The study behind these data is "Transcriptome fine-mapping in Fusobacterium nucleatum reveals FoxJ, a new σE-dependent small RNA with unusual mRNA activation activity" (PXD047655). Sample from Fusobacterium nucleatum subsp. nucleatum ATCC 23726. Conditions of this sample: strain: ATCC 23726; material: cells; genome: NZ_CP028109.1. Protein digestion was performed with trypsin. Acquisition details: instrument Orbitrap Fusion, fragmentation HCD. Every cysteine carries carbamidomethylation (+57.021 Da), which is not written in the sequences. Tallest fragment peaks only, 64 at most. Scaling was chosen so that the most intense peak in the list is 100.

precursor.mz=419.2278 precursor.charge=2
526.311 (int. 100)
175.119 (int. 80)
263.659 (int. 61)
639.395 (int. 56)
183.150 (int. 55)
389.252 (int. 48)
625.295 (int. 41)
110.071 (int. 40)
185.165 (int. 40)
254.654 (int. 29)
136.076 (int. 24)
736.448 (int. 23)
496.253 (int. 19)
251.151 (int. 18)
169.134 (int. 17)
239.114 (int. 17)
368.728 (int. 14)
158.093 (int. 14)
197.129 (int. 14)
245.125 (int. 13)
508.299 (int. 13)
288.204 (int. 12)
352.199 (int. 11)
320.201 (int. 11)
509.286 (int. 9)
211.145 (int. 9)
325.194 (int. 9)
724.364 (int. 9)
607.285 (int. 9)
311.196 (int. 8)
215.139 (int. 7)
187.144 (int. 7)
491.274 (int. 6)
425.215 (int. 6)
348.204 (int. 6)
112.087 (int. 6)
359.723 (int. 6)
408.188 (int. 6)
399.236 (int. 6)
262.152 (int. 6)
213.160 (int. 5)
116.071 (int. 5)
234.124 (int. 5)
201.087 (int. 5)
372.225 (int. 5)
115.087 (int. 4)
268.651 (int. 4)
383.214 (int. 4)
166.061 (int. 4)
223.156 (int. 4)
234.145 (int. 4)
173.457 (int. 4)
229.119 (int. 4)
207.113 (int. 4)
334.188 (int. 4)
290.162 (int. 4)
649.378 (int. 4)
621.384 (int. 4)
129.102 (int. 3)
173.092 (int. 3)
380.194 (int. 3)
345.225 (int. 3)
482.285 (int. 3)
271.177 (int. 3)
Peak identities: 112.087 imm. R-NH3, 136.076 imm. Y, 158.093 y1-NH3+, 175.119 y1+, 185.165 a2+, 213.160 b2+, 245.125 y2-NH3+, 262.152 y2+, 408.188 y3-NH3+, 425.215 y3+, 496.253 y4+, 607.285 y5-H2O+, 625.295 y5+, 724.364 y6+
Candidate sequences: {"LVEAYSR": "99%"}
PTMs: none; Error: +2.2 ppm; Share of listed intensity explained: 28%; Source protein: Methyltransferase domain protein (HMPREF0397_0624, D5RBN9); Organism: Fusobacterium nucleatum; Measured neutral mass: 836.441 Da
Probably mixed in: VPLHTLR (2+), giving 197.129 b2+, 288.204 y2+, 389.252 y3+, 526.311 y4+, 639.395 y5+, 736.448 y6+